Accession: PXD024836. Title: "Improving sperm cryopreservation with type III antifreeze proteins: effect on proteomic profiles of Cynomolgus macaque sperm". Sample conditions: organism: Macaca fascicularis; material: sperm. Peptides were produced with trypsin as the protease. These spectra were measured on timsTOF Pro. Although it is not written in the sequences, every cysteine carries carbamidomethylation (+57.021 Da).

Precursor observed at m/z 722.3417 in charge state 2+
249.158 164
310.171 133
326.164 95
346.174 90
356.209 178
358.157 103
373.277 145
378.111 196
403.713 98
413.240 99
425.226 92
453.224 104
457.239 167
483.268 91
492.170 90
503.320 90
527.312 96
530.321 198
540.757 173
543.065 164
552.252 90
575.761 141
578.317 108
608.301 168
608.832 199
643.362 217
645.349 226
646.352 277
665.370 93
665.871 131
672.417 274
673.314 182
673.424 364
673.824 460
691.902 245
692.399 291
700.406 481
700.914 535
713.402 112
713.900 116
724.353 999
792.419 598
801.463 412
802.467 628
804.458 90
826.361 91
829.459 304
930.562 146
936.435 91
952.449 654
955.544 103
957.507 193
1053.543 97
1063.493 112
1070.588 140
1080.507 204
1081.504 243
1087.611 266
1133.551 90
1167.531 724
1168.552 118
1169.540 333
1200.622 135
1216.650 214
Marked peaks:
y_4 530.321
y_5 645.349
y_6 792.419
y_7 952.449
y_8 1080.507
y_8^2 540.757
y_9 1167.531
y_9-NH3^2 575.761
b_3-H2O 346.174
a_2 249.158
int DEL 358.157
y_8 M+1 1081.504
Leading candidate: LYSQCFDELIR 99%
Elemental formula: C64H98N16O20S
Share of listed intensity explained: 25%
Bonds covered: 6 of 10
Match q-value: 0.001
Precursor neutral mass: 1442.669 Da